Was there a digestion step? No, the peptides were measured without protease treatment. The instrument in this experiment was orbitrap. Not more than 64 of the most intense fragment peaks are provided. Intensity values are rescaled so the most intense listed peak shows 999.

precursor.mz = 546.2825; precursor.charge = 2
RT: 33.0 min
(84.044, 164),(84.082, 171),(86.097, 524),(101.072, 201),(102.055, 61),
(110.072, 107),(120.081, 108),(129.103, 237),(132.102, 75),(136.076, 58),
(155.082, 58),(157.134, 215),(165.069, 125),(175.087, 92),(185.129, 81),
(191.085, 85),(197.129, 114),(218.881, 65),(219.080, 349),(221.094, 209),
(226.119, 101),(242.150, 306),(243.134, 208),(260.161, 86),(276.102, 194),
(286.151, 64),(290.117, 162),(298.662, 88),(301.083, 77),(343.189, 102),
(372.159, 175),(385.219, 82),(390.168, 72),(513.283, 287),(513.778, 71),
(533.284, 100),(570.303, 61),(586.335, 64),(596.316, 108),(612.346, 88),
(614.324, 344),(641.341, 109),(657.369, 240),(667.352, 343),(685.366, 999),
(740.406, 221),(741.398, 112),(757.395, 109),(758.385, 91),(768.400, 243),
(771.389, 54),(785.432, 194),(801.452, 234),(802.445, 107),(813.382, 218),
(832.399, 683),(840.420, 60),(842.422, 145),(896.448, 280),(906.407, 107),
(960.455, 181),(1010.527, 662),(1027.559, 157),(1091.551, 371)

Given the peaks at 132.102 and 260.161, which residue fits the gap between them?
Taking the difference yields 128.059, in agreement with glutamine (Q), residue mass 128.059.

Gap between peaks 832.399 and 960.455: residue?
It works out to 128.056, which fits glutamine (Q) (residue mass 128.059).

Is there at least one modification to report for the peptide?
Yes, the following: oxidation on M7.

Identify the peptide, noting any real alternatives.
REVQTAM[Oxidation]QI
Confidence: high

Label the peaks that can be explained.
84.044 = Imm-E-18, 86.097 = Imm-L/I, 101.072 = Imm-Q, 102.055 = Imm-E, 132.102 = y_1, 242.150 = y_2-18, 243.134 = y_2-17, 260.161 = y_2, 286.151 = b_2, 298.662 = b_5-18^2+, 343.189 = b_6^2+, 385.219 = b_3, 390.168 = y_3-17, 513.283 = b_4, 586.335 = a_5, 596.316 = b_5-18, 614.324 = b_5, 657.369 = a_6, 667.352 = b_6-18, 685.366 = b_6, 768.400 = b_7-64, 832.399 = b_7, 960.455 = b_8, 1091.551 = p